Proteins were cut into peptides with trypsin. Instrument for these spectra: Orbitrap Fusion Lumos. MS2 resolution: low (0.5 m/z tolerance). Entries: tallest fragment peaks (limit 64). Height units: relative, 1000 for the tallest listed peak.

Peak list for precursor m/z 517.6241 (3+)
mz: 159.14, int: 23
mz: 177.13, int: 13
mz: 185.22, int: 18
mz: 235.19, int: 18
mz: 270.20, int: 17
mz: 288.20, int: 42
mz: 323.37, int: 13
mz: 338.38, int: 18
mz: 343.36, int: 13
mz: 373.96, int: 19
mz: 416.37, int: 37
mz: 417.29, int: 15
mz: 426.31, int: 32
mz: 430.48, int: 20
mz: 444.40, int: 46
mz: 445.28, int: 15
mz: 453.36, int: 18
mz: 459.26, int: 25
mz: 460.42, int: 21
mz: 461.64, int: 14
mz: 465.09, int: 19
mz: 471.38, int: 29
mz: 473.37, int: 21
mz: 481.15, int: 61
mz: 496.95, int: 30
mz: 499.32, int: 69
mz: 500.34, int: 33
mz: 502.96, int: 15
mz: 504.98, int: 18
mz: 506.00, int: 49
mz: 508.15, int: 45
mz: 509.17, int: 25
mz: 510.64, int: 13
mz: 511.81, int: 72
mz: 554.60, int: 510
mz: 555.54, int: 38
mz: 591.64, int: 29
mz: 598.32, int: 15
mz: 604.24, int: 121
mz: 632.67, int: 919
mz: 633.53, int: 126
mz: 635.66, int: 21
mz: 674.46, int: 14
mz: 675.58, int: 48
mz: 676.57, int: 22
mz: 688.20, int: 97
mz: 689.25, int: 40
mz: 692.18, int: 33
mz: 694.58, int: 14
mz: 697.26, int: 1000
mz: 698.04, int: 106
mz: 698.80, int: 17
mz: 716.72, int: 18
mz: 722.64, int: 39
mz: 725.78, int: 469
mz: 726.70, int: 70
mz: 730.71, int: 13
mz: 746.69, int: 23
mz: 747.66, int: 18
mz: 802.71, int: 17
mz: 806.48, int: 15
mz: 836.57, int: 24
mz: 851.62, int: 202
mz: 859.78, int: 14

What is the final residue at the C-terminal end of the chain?
Lysine, i.e. K.

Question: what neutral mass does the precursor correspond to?
Computed: 1549.850 Da. Method: (m/z − 1.00728) × 3.

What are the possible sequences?
1. TGEGVFTLAGFKPVK, probability 0.99

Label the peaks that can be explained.
159.14 is b2, 288.20 is b3, 426.31 is b5-H2O, 444.40 is b5, 445.28 is b5 isotope, 471.38 is y4, 481.15 is y9^2, 554.60 is y10^2, 604.24 is y11^2, 632.67 is y12^2, 675.58 is y6, 676.57 is y6 isotope, 688.20 is y13-H2O^2, 697.26 is y13^2, 725.78 is y14^2, 746.69 is y7

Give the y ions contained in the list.
y4, y6, y7, y9, y10, y11, y12, y13 and y14.

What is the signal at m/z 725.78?
It is y14^2 at m/z 725.78: the last 14 residues (GEGVFTLAGFKPVK), charge 2+.